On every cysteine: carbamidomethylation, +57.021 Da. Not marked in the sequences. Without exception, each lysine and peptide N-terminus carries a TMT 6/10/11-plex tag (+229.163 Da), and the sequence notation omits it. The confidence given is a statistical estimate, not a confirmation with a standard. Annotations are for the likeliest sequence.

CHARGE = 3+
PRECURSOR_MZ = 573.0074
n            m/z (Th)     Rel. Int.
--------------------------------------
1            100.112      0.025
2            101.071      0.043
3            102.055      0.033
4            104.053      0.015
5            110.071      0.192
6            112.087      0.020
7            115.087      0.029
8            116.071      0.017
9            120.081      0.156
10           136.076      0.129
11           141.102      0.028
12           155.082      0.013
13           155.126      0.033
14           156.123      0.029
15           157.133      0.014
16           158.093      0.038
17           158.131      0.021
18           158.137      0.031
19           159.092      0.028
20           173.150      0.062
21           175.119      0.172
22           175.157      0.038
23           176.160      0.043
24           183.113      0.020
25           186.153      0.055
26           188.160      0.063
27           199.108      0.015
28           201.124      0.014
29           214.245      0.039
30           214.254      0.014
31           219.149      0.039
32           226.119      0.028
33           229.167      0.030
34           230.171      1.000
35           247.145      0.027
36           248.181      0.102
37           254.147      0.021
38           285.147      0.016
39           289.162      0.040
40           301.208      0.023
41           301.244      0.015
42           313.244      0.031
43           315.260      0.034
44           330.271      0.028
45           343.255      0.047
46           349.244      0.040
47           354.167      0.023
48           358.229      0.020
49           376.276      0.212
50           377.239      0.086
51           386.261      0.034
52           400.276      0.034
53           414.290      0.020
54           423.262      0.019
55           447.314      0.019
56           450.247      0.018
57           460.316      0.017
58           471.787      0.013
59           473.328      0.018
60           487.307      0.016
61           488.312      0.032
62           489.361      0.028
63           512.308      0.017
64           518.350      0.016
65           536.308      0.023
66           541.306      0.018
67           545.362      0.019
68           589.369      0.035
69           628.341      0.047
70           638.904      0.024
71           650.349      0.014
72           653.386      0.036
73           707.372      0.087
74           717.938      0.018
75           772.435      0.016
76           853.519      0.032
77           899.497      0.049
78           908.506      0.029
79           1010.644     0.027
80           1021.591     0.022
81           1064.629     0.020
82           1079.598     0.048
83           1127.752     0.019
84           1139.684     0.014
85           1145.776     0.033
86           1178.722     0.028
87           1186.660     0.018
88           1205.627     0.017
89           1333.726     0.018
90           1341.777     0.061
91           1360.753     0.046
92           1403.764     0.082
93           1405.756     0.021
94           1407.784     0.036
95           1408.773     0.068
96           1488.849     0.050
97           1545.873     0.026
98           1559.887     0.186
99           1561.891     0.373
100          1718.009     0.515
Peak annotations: y1 +K at 376.28; y2 +C at 536.31; y3 +N at 650.35; y4 +G at 707.37; y5 +K at 1064.63; b1 +F at 377.24; b3 +YL at 653.39; b4 +K at 1010.64; a1 at 349.24; a2 at 512.31; F immonium at 120.08; Y immonium at 136.08; tag ion at 230.17
Peptide candidates:
#1 FYLKGNCK | 99%
PTMs: only the fixed ones
Elemental formula: C71[13C]12H132N15[15N]3O18S
Explained intensity: 32%
Backbone bonds with an ion: 6 of 7
Order taken from the database: Y2-L3

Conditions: Sample organism: Homo sapiens. Sample conditions: strain: iPSC line with NKX2-1 GFP and SFTPC tdTomato reporters; material: iPSC-derived alveolar epithelial type 2 cells; genotype: doxycycline-inducible KRAS G12D in AAVS1; extract: whole proteome; tmt mix: doxycycline vs vehicle. Proteins were subjected to digestion with trypsin. The peptides were measured on Q Exactive HF-X. The software merged each recognised isotope cluster into one peak at charge 1.